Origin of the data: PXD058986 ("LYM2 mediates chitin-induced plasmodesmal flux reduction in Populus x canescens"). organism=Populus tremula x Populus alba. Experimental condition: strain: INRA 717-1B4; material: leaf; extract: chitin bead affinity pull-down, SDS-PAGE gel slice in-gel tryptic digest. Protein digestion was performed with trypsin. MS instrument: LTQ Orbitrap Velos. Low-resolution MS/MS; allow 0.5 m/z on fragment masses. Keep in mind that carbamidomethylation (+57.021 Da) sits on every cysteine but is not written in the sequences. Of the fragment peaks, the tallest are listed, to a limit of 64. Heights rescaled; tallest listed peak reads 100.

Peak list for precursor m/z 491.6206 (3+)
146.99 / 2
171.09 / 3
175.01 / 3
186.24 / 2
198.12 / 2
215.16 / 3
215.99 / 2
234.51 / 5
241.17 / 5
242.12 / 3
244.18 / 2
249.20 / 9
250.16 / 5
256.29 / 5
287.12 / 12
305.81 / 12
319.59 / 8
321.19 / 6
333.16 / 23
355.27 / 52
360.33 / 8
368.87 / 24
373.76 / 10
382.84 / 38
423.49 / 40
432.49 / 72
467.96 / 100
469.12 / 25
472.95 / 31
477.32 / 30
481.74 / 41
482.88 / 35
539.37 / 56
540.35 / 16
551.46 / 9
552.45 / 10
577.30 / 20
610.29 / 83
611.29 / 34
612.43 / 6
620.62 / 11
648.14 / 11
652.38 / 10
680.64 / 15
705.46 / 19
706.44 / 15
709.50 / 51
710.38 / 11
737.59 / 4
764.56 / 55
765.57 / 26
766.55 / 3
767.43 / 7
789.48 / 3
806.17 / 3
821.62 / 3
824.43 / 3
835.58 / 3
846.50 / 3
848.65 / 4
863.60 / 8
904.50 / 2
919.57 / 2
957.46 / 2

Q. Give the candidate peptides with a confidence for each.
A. IGTKPAPVVAAFSSK, 0.99

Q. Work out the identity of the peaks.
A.
  321.19 y3 +SSK
  539.37 y5 +AF
  610.29 y6 +A
  305.81 y6++
  709.50 y7 +V
  355.27 y7++
  680.64 y14++
  171.09 b2 +IG
  249.20 b5++ +TKP
  333.16 b7++ +AP
  764.56 b8 +V
  382.84 b8++
  863.60 b9 +V
  432.49 b9++
  467.96 b10++ +A
  577.30 b12++ +AF
  620.62 b13++ +S
  551.46 b6-NH3
  373.76 b8-H2O++
  423.49 b9-H2O++
  540.35 y5 iso1
  611.29 y6 iso1
  710.38 y7 iso1
  765.57 b8 iso1

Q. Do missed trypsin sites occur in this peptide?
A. None.